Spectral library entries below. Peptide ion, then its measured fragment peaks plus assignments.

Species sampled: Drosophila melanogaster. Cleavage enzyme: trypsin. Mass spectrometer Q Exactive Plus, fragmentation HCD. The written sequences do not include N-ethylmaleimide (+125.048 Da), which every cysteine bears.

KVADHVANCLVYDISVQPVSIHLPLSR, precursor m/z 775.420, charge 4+
215.1393/55
221.1288/69
228.1346/85 y4-17^2
229.1187/64 internal-DI
243.1342/60
244.1655/57
249.1599/60
279.0977/117 internal-YD
298.1398/72
315.1664/70 internal-SVQ
378.1656/82 internal-VYD
397.2081/81 b4-17
452.7331/59
461.2051/56
472.2884/458 y4
509.2775/115
518.2571/125
523.7407/66 b9-17^2
532.2531/357 b9^2
551.2925/62 b5
559.8381/468 y10^2
560.2722/63
566.2875/76
574.7980/288
580.2828/57 b10-17^2
585.3727/154 y5
588.7958/560 b10^2
614.8627/207 y11-18^2
615.3574/364 y11-17^2
624.3279/89
638.3296/514 b11^2
650.3631/76 b6
659.3052/69
673.4030/134 y12^2
716.9174/399 y13^2
719.8663/76 b12^2
721.4053/81 b7
722.4327/218 y6
754.3685/71
759.3733/53
773.4606/196 y14^2
777.3731/304 b13^2
783.0520/64
807.7347/88
830.9738/237 y15^2
835.4415/85 b8
835.5182/74 y7
845.4421/64
850.4294/61
877.9410/57
896.5569/318
912.5052/380 y16^2
922.5475/216 y8
962.0418/95 y17^2
962.5457/141 y17^2 iso1
989.4692/61
1048.4919/62
1063.4968/111 b9
1118.6691/1000 y10
1176.5836/234 b10
1246.7275/237 y11
1275.6526/244 b11
1345.8030/56 y12
1352.7256/58
Estimated confidence: 99%

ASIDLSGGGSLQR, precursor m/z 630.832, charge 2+
87.1005/48
97.1677/42
97.1713/63
101.0715/29 imm. Q
102.0555/37
105.0663/32
110.0718/59
120.0811/42
129.1025/170
130.0864/43
131.0816/56 a2
136.0759/70
147.1130/72
159.0766/155 b2
173.1286/92 internal-SI-28
175.1191/200 y1
183.1493/95
185.1286/40
187.1080/29
199.1806/82
200.1030/31
201.1235/105 internal-SI
211.1441/65
227.1393/29
227.1755/85
229.1184/185 internal-ID
254.1499/190 b3-18
272.1599/39 b3
272.1722/47
303.1777/43 y2
316.1498/127 internal-SID
340.2591/42
357.2499/41
369.1766/138 b4-18
387.1874/339 b4
428.2616/30
429.2355/29 internal-SIDL
454.2660/28
455.2520/32
456.2099/53
472.2776/62 a5
474.2196/38
482.2620/60 b5-18
500.2732/53 b5
503.2940/34 y4
516.7922/116
525.3093/47
556.3168/52
560.3165/68 y5
573.3346/56
617.3367/156 y6
621.3658/54
674.3583/580 y7
692.3699/34
743.3774/39 y8-18
761.3901/1000 y8
805.4017/33
806.4072/57
837.4009/34
874.4734/312 y9
919.4936/62
989.5017/386 y10
1032.5776/52
1102.5817/36 y11
Estimated confidence: 99%

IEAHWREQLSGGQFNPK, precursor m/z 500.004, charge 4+
147.1130/598 y1
157.1338/140
159.0764/177
159.0917/145 imm. W
175.1190/669
177.1024/404
187.0713/145
199.1810/225
201.1235/154
215.1395/314 a2
227.1756/165
228.1342/227
233.1651/146
235.1190/164
243.1340/200 b2
244.1658/817 y2
260.1971/179
283.1441/249
294.1815/156
310.1689/142
338.1821/165
358.2085/209 y3
404.6966/140
405.2039/150
409.2198/182
413.2271/195
427.2246/621
465.2138/178
469.2035/153
476.7600/431
482.2247/257
491.2328/154
493.9399/266
496.2520/622
497.3207/179
505.2784/520 y4
508.2824/224
511.2998/140
511.7617/162
522.2772/246
525.7599/723 b8^2
537.7937/167
550.2953/572
582.3019/394 b9^2
585.8118/1000
594.3353/212
596.2936/145
599.3008/141
611.2791/505
616.3097/211 y5-17
617.3029/148 b10-17^2
619.3264/155
633.3372/150 y5
642.3578/225
654.8323/155
657.3812/363
658.3688/315
682.8402/276 b12^2
691.3519/254
692.8995/297
712.3263/352
730.3548/203 y7-17
740.4066/451
747.3751/272 y7
Estimated confidence: 99%